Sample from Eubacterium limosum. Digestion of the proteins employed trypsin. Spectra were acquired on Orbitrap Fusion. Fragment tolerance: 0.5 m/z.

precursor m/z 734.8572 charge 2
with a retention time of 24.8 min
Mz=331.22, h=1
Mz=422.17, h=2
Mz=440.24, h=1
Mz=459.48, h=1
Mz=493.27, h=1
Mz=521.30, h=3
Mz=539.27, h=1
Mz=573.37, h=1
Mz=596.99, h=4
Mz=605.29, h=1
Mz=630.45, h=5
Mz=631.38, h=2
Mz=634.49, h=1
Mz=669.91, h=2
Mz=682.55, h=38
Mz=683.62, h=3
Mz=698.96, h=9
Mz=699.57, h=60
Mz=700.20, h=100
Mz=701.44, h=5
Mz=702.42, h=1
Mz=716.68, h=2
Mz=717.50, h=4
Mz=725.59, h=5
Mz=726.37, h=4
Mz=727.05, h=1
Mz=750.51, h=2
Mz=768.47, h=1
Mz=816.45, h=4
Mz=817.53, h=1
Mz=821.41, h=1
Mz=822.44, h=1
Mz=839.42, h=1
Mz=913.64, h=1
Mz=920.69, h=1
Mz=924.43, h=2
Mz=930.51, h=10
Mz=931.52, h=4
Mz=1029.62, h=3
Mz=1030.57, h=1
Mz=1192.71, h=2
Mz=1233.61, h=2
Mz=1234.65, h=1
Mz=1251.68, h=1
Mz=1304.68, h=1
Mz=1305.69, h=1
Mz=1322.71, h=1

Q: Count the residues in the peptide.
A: 13 amino acid residues.

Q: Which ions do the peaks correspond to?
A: y5 = 573.37 | y6 = 630.45 | y8 = 816.45 | y9 = 930.51 | y10 = 1029.62 | y11^2+ = 596.99 | b7 = 839.42 | b3-18 = 422.17 | b4-18 = 521.30 | y6 13C = 631.38 | y8 13C = 817.53 | y9 13C = 931.52 | y10 13C = 1030.57

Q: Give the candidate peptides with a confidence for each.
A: EFYVNDAGNQIAK (0.99)

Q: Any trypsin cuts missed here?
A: There are none.

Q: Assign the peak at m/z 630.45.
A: m/z 630.45: y6, the last 6 residues (GNQIAK), charge 1+.

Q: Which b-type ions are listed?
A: b7.

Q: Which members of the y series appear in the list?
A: y5, y6, y8, y9, y10 and y11.